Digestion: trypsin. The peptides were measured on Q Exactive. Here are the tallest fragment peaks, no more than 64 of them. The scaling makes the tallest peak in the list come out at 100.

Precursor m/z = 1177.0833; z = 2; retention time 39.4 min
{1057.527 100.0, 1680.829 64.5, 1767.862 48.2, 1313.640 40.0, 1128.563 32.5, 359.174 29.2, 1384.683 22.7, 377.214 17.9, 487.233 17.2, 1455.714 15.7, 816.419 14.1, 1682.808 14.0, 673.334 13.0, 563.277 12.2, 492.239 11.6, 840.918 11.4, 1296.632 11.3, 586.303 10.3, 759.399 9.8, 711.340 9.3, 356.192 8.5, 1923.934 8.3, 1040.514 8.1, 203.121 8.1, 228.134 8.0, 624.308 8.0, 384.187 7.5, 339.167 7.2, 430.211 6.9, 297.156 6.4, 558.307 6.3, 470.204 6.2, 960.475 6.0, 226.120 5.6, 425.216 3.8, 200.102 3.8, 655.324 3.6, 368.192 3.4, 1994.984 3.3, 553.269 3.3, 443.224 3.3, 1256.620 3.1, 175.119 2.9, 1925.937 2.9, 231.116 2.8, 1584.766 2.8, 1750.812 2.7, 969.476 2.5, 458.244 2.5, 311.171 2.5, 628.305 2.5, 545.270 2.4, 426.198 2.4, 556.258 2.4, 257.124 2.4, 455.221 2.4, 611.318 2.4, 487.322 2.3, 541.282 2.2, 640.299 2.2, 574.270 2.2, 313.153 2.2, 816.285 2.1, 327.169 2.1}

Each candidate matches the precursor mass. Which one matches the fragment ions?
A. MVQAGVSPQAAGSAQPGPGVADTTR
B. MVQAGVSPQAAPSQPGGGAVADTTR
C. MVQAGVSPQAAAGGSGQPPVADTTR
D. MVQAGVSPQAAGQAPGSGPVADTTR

It's D: MVQAGVSPQAAGQAPGSGPVADTTR. For the b and y ions, the match counts are 22 for A, 20 for B, 22 for C and 27 for D.

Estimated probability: 0.99
Annotation:
y1 175.119
y3 377.214
y4 492.239
y5 563.277
y7 759.399
y8 816.419
y10 960.475
y11 1057.527
y12 1128.563
y13 1256.620
y14 1313.640
y15 1384.683
y16 1455.714
y18 1680.829
y18 2+ 840.918
y19 1767.862
y21 1923.934
y22 1994.984
b2 231.116
b3 359.174
b4 430.211
b5 487.233
b6 586.303
b7 673.334
b10 969.476
b11 1040.514
b14 1296.632
y5-H2O 545.270
b5-NH3 470.204
b7-H2O 655.324
a2 203.121
a6 558.307
internal QA 200.102
internal PQ 226.120
internal VQ 228.134
internal QAG 257.124
internal PQA 297.156
internal SPQ 313.153
internal VQAG 356.192
internal PQAA 368.192
internal SPQA 384.187
internal PQAAG 425.216
internal PQAAGQ 553.269